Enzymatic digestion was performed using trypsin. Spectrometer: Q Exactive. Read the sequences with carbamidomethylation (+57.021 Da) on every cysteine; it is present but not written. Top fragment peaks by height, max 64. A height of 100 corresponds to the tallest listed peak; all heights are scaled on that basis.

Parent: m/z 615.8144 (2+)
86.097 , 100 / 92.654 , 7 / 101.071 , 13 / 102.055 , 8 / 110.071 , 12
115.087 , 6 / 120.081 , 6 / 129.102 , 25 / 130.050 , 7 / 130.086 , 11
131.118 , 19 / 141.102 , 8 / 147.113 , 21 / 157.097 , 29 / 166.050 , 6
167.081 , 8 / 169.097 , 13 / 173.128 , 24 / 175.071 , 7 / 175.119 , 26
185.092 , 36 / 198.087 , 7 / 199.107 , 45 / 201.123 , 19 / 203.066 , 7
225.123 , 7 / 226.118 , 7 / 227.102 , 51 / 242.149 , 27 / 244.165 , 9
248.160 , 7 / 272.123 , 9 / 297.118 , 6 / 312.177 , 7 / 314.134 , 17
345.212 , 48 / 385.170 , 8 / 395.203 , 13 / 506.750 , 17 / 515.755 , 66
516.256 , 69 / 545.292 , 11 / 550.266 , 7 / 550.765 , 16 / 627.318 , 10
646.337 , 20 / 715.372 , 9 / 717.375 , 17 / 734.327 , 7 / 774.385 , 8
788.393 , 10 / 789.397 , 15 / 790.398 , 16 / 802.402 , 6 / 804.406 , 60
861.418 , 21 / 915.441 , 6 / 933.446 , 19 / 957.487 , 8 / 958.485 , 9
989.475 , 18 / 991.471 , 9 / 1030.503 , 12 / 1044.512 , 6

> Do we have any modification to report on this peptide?
No modifications to list.

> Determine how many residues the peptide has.
10 amino acid residues.

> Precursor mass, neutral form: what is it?
Neutral mass: 1229.614 Da; formula: (m/z − 1.00728) × 2.

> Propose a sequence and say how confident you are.
IQQSFSEVHR - 99%

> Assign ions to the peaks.
imm L/I = 86.097, b2 = 242.149, y1 = 175.119, y7 = 861.418, y8 = 989.475, imm Q = 101.071, imm H = 110.071, y5 = 627.318, y6 = 774.385, imm E = 102.055, y2 = 312.177, y9-H2O^2+ = 550.266, b2-NH3 = 225.123, imm F = 120.081

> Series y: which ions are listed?
y1, y2, y5, y6, y7 and y8.